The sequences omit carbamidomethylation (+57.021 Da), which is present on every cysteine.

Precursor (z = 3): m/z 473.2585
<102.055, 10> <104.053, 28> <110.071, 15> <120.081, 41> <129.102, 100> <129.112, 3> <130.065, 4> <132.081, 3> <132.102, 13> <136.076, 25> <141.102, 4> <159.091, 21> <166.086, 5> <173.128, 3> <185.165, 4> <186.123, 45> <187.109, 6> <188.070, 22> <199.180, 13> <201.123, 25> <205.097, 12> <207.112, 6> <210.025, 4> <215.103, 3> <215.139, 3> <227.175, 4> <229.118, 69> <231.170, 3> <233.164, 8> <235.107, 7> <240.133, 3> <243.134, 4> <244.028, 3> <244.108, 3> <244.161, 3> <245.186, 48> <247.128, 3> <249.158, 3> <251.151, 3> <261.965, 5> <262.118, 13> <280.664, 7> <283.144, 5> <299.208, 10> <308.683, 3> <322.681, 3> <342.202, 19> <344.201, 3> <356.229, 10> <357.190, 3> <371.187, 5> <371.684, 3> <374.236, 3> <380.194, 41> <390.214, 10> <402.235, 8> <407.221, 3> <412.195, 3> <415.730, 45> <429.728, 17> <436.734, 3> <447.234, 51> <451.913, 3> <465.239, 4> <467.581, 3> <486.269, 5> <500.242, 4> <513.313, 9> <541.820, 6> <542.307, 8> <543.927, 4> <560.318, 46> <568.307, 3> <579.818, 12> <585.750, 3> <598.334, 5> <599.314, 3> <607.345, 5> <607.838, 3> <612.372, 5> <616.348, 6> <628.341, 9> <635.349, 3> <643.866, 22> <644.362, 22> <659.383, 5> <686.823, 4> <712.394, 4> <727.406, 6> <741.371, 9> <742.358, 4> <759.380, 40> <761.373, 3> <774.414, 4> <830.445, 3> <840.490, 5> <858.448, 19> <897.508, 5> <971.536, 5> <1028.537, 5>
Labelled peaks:
102.055,imm E
104.053,imm M
129.112,imm R
159.091,imm W
205.097,y1
244.108,y2-H2O
249.158,b4-H2O^2+
262.118,y2
280.664,y5^2+
299.208,int(LGK)
322.681,b5^2+
356.229,int(LGKG)
371.187,b6-H2O^2+
371.684,b6-NH3^2+
380.194,b6^2+
390.214,y3
429.728,b7^2+
447.234,y4
467.581,parent-NH3^3+
486.269,b8^2+
500.242,int(RVED)
513.313,int(KRVE)
560.318,y5
579.818,y10^2+
598.334,b11-H2O^2+
607.345,b11^2+
635.349,y11-NH3^2+
643.866,y11^2+
644.362,b5
659.383,y6
741.371,b6-H2O
742.358,b6-NH3
759.380,b6
774.414,y7
858.448,b7
971.536,b8
Proposed peptide: MKRVEDVLGKGW (0.99)
Modifications: none
Molecular formula: C63H104N18O17S
Matched intensity: 40%
Bonds covered: 9 of 11
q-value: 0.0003
Source protein: Cytoplasmic dynein 1 heavy chain 1 (DYNC1H1, Q14204)
Species: Homo sapiens
Neutral mass: 1416.754 Da
Residues the ladder does not order: R3-E5

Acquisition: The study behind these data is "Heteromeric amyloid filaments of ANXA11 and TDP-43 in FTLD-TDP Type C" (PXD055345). Organism of origin: Homo sapiens. The sample: material: prefrontal cortex, sarkosyl-insoluble filament extract; clinical group: FTLD-TDP type C; extract: sarkosyl-insoluble, chymotrypsin digest; fraction: 1. Cleaved with chymotrypsin. Data were collected with HCD fragmentation on Q Exactive Plus.